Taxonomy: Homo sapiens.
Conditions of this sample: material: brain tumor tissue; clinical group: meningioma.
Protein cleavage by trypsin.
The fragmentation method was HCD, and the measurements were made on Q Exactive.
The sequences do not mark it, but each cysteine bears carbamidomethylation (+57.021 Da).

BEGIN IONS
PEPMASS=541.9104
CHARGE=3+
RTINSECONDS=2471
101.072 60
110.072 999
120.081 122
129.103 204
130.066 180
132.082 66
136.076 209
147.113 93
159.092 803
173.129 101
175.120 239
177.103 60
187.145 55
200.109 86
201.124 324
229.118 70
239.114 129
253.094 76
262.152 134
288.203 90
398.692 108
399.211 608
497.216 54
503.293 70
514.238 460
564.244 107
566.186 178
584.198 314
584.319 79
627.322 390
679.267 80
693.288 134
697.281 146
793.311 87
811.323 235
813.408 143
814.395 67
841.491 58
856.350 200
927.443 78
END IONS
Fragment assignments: 110.072 [immonium H] | 159.092 [immonium W] | 175.120 [y1] | 200.109 [y3(2+)] | 201.124 [internal DL-28] | 229.118 [internal DL] | 239.114 [b2] | 253.094 [internal DH] | 262.152 [y2] | 398.692 [y6-17(2+)] | 399.211 [y3] | 497.216 [y4-17] | 514.238 [y4] | 566.186 [b5-18] | 584.198 [b5] | 627.322 [y5] | 679.267 [b6-18] | 697.281 [b6] | 793.311 [b7-18] | 811.323 [b7] | 813.408 [y6] | 927.443 [y7]
Best hit: HTDDDLNWLDHSR
How sure: 0.99
Competing matches: -
Modifications: none; Matched intensity: 75%; Cleavages seen: 9 of 12; Protein match: Talin-2 (TLN2, Q9Y4G6); Species: Homo sapiens